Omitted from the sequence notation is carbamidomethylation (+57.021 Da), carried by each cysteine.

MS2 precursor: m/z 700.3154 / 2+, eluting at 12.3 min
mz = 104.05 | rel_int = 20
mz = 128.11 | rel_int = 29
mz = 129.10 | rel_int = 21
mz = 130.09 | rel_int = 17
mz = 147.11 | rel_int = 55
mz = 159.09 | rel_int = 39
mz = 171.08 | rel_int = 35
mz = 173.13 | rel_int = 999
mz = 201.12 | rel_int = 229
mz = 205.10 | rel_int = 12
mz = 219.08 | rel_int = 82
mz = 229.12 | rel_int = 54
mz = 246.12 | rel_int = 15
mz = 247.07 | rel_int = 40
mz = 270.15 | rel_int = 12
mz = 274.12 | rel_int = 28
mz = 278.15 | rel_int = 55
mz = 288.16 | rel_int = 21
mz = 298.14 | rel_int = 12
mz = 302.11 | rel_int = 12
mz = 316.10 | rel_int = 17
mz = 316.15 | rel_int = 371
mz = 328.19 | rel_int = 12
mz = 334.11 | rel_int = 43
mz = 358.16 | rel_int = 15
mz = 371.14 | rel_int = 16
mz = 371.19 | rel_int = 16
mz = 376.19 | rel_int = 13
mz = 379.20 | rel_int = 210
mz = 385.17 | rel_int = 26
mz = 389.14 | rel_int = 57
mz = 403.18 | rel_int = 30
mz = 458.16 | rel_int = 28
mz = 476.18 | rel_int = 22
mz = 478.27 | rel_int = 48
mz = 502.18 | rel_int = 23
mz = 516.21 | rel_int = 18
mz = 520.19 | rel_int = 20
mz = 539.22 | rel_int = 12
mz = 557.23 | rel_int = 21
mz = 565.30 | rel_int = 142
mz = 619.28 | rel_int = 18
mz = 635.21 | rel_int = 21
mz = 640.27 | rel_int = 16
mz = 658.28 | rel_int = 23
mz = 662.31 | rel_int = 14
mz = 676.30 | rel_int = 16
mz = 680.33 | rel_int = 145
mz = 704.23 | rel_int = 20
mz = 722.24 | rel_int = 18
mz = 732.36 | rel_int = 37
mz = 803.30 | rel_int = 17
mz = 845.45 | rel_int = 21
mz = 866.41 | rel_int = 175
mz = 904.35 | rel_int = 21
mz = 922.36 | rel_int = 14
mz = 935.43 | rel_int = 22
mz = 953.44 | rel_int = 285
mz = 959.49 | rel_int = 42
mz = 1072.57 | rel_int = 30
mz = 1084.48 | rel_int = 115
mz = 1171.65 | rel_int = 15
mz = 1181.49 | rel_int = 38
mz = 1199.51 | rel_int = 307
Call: SIDMSWDSVTMK (very strong)
Chemical formula: C59H94N14O21S2
Calculated mass: 1398.6159 Da
Intensity explained: 87%
Bond coverage: 10 of 11
Peak annotations: 147.11 = y1; 278.15 = y2; 379.20 = y3; 478.27 = y4; 565.30 = y5; 680.33 = y6; 866.41 = y7; 953.44 = y8; 1084.48 = y9; 1199.51 = y10; 201.12 = b2; 316.15 = b3; 922.36 = b8; 129.10 = y1-H2O; 130.09 = y1-NH3; 662.31 = y6-H2O; 935.43 = y8-H2O; 1181.49 = y10-H2O; 298.14 = b3-H2O; 516.21 = b5-H2O; 904.35 = b8-H2O; 173.13 = a2; 288.16 = a3; 219.08 = internal MS; 229.12 = internal ID; 246.12 = internal SW-CO; 247.07 = internal DM; 274.12 = internal SW; 302.11 = internal WD; 334.11 = internal DMS; 371.14 = internal SWD-H2O; 389.14 = internal SWD; 403.18 = internal DSVT; 476.18 = internal SWDS; 520.19 = internal DMSW; 104.05 = immonium M; 159.09 = immonium W

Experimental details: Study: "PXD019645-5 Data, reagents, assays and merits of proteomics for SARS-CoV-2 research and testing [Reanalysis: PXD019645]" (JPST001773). Enzyme: trypsin. The mass spectrometer was Orbitrap Fusion Lumos.